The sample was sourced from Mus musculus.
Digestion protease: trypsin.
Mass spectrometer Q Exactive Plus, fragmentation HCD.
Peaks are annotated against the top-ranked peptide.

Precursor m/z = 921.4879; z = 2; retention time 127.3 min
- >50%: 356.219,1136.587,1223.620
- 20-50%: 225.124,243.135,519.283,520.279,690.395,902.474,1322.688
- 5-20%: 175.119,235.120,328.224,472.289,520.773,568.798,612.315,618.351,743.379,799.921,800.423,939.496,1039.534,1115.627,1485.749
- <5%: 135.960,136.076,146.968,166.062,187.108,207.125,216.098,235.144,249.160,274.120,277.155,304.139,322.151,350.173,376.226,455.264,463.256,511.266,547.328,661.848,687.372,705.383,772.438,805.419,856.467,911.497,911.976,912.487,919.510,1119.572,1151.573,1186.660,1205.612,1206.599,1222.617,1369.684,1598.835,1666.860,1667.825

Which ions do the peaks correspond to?
175.119 y1; 472.289 y4; 690.395 y6; 805.419 y7; 902.474 y8; 1039.534 y9; 1136.587 y10; 568.798 y10++; 1322.688 y12; 661.848 y12++; 1485.749 y13; 743.379 y13++; 1598.835 y14; 799.921 y14++; 856.467 y15++; 520.279 b4; 455.264 y4-NH3; 511.266 y9-H2O++; 1206.599 y11-NH3; 187.108 int VS; 207.125 int PH-CO; 235.120 int PH; 249.160 int LY-CO; 277.155 int LY; 304.139 int SPH-H2O; 322.151 int SPH; 350.173 int YVS; 376.226 int LYV; 463.256 int LYVS; 136.076 Imm-Y; 800.423 y14++ 13C

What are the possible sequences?
* [+43.0058]-SILYVSPHPDAFPSLR | 85%

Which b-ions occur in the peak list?
b4.

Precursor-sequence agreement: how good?
We calculate m/z 921.4809, so the error is +7.6 ppm.

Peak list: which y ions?
y1, y4, y6, y7, y8, y9, y10, y12, y13, y14 and y15.

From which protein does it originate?
Valine--tRNA ligase (Vars1, Q9Z1Q9), residues 2 to 17.